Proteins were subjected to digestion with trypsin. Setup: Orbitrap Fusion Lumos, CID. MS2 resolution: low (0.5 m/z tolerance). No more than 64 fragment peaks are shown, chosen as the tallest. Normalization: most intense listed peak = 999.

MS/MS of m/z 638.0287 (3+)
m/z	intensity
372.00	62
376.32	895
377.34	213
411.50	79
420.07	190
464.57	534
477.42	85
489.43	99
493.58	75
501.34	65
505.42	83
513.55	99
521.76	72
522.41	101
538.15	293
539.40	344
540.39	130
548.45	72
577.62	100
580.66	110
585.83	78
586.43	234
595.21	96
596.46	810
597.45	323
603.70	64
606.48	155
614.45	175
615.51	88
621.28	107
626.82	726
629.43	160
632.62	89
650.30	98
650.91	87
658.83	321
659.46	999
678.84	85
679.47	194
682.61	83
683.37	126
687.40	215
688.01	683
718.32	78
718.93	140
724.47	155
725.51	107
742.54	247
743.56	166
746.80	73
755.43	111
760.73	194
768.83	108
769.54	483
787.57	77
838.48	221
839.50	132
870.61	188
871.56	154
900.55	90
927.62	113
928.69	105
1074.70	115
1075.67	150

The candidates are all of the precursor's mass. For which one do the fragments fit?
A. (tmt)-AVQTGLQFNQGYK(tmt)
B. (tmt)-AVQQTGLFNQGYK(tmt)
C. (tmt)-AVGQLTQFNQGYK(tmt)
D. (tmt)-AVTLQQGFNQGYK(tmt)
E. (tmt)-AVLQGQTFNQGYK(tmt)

The answer is (tmt)-AVTLQQGFNQGYK(tmt), option D. The b and y ion matches total 10 for A, 9 for B, 10 for C, 16 for D and 10 for E.

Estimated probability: 0.99
Fragment ions:
- 376.32: y1
- 539.40: y2
- 596.46: y3
- 724.47: y4
- 838.48: y5
- 493.58: y6++
- 521.76: y7++
- 501.34: b3
- 614.45: b4
- 742.54: b5
- 870.61: b6
- 927.62: b7
- 464.57: b7++
- 1074.70: b8
- 538.15: b8++
- 658.83: b10++
- 687.40: b11++
- 377.34: y1 isotope
- 540.39: y2 isotope
- 597.45: y3 isotope
- 615.51: b4 isotope
- 839.50: y5 isotope